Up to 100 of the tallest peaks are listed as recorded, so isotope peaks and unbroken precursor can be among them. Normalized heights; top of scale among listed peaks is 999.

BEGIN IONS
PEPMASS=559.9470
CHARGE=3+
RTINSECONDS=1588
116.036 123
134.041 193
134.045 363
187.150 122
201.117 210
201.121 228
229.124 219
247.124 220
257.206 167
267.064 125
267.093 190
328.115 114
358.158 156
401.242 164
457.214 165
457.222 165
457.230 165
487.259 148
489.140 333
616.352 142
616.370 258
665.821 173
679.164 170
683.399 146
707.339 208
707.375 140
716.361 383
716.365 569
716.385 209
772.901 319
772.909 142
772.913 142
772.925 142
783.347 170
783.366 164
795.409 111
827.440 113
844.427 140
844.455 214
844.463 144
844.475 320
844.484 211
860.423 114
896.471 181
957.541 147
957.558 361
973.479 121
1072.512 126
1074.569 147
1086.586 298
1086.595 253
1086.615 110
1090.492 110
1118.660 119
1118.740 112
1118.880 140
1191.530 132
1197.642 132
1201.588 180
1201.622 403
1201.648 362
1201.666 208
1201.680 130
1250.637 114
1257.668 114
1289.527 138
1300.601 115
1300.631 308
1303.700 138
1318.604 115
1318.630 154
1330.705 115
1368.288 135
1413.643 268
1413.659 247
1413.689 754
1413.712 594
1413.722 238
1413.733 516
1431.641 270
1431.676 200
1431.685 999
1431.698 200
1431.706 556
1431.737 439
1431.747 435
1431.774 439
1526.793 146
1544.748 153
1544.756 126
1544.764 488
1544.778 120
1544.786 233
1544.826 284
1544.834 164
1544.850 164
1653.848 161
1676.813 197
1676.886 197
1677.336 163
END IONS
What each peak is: 134.045 y1, 247.124 y2, 616.352 b5, 844.463 b7, 957.541 b8, 1086.586 b9, 1201.622 b10, 665.821 b11++, 1431.706 b12, 716.361 b12++, 1544.786 b13, 772.901 b13++, 116.036 y1-H2O, 229.124 y2-H2O, 827.440 b7-NH3, 1413.689 b12-H2O, 707.339 b12-H2O++, 1526.793 b13-H2O, 358.158 int. DLE, 457.230 int. DLID
Leading candidate: KKMDLIDLEDETID - 99%
Modified residues: none; Elemental formula: C71H120N16O28S; Intensity explained: 24%; From protein: Transitional endoplasmic reticulum ATPase (VCP, P55072); Observed mass: 1676.819 Da

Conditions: The sample was prepared from Homo sapiens. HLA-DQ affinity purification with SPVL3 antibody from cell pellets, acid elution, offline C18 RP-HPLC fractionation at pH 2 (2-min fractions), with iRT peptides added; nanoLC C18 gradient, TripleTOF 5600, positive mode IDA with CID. Conditions of this sample: run type: fraction series; strain: IHW09063; material: HLA-homozygous B lymphoblastoid cells; medium: RPMI with 15% fetal bovine serum and sodium pyruvate; extract: HLA-DQ-bound peptides (SPVL3 antibody affinity eluate); fraction: RP-HPLC fraction 22. Data were acquired on peptides that had not been treated with a protease. Instrument of acquisition: TripleTOF 5600.